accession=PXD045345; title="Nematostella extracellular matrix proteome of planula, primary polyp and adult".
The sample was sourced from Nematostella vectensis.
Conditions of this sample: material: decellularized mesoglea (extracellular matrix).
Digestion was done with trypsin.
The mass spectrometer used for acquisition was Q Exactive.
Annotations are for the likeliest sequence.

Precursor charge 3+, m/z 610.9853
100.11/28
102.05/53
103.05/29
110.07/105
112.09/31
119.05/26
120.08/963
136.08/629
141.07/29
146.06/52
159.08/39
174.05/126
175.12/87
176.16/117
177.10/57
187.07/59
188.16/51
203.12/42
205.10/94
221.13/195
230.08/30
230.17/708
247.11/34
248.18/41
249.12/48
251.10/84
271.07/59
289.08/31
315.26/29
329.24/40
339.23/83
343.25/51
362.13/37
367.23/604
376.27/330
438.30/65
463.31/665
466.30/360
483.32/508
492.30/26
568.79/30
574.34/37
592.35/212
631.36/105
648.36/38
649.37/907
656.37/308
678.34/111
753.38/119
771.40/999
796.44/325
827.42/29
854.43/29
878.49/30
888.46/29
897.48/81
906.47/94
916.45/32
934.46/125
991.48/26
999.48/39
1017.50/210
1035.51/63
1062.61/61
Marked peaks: 376.27 y(1) +K[TMT6plex] | 463.31 y(2) +S | 592.35 y(3) +E | 649.37 y(4) +G | 796.44 y(5) +F | 897.48 y(6) +T | 367.23 b(1) +[TMT6plex]-H | 466.30 b(2) +V | 656.37 b(3) +W[Trp->Kynurenin] | 771.40 b(4) +D | 934.46 b(5) +Y | 1035.51 b(6) +T | 574.34 y(3)-H2O | 631.36 y(4)-H2O | 753.38 b(4)-H2O | 916.45 b(5)-H2O | 1017.50 b(6)-H2O | 339.23 a(1) | 438.30 a(2) | 906.47 a(5) | 159.08 internal GE-CO | 177.10 internal FG-CO | 187.07 internal GE | 205.10 internal FG | 221.13 internal TF-CO | 249.12 internal TF | 102.05 imm E | 110.07 imm H | 120.08 imm F | 136.08 imm Y | 230.17 cleaved tag
Best hit: [TMT6plex]-HVW[Trp->Kynurenin]DYTFGESK[TMT6plex]
Posterior probability: 90%
Formula: C79[13C]8H125N17[15N]2O24; Monoisotopic mass: 1829.9354 Da; Mass error: -0.7 ppm; Backbone bonds with an ion: 10 of 10; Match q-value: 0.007; Organism: Nematostella vectensis; Neutral mass: 1829.934 Da; Stretches of unproven order: none